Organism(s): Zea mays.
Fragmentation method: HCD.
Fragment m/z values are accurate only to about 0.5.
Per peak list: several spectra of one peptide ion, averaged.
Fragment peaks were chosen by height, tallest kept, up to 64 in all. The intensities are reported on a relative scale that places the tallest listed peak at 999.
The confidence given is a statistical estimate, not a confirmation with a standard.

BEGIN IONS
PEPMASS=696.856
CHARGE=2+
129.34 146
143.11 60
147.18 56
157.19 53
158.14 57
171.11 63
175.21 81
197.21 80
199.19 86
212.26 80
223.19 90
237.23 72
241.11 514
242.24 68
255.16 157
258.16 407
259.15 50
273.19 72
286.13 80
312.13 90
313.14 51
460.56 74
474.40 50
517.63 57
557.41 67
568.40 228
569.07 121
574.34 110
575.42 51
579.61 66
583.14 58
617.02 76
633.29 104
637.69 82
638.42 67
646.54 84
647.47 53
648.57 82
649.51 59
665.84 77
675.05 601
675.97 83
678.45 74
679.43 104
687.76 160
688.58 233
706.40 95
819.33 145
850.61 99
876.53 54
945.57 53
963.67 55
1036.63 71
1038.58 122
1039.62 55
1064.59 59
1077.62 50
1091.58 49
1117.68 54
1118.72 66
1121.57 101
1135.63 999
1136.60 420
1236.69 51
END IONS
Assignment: TRPGMYIGSTGPR
P(correct): 0.99
PTMs: none
Calculated monoisotopic mass: 1391.6980 Da
Backbone bonds with an ion: 10 of 12
Residues the ladder does not order: G4-M5, S9-T10
Labelled peaks:
y1 +R	175.21
y6	574.34
y8 +YI	850.61
y10 +GM	1038.58
y11 +P	1135.63
y11++	568.40
y12++ +R	646.54
b2 +TR	258.16
b6	706.40
b8 +IG	876.53
b10 +ST	1064.59
b11 +G	1121.57
y1-H2O	157.19
y1-NH3	158.14
y2-NH3	255.16
y3-NH3	312.13
y6-NH3	557.41
y11-H2O	1117.68
b2-NH3	241.11
b9-H2O	945.57
a6	678.45
a10	1036.63
p-H2O++	687.76
y6 isotope	575.42
y10 isotope	1039.62
y11 isotope	1136.60